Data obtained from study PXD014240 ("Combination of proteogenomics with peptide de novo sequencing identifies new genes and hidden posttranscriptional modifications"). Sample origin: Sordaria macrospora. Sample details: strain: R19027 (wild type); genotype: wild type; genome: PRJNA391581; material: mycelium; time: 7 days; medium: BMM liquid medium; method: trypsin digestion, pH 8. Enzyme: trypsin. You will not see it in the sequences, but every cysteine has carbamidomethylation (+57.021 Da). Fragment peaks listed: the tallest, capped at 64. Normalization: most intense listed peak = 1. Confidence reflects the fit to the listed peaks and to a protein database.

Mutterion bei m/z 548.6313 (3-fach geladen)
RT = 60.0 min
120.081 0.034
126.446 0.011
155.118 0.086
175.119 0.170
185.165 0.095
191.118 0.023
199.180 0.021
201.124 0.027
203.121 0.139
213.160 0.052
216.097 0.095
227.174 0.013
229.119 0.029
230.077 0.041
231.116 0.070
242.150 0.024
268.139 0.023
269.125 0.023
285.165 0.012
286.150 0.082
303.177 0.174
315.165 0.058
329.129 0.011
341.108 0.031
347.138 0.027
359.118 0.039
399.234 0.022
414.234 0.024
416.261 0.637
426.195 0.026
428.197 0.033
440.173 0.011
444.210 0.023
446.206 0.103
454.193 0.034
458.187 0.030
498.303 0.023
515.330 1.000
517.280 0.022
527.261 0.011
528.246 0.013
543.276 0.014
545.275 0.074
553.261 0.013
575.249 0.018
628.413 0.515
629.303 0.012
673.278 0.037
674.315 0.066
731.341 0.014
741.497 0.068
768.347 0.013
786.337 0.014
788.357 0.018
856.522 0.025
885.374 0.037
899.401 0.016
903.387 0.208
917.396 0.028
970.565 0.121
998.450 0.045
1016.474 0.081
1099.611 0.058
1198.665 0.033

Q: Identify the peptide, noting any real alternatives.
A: VMSQVEGGDLLVIQR - very strong, 99%

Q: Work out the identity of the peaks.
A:
- 175.119: y1
- 185.165: int. LV-CO
- 199.180: int. LL-CO
- 201.124: int. VE-CO
- 203.121: a2
- 213.160: int. LV
- 216.097: int. SQ
- 227.174: int. LL
- 229.119: int. VE
- 230.077: int. GGD
- 231.116: b2
- 242.150: int. IQ
- 285.165: y2-H2O
- 286.150: y2-NH3
- 303.177: y2
- 315.165: int. SQV
- 329.129: int. MSQ-H2O
- 347.138: int. MSQ
- 359.118: int. EGGD
- 399.234: y3-NH3
- 416.261: y3
- 428.197: b4-H2O
- 444.210: int. SQVE
- 446.206: b4
- 498.303: y4-NH3
- 515.330: y4
- 517.280: a5
- 527.261: b5-H2O
- 528.246: b5-NH3
- 545.275: b5
- 628.413: y5
- 674.315: b6
- 731.341: b7
- 741.497: y6
- 788.357: b8
- 856.522: y7
- 885.374: b9-H2O
- 903.387: b9
- 970.565: y9
- 1016.474: b10
- 1099.611: y10

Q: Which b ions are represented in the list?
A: b2, b4, b5, b6, b7, b8, b9 and b10.

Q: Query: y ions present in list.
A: y1, y2, y3, y4, y5, y6, y7, y9 and y10.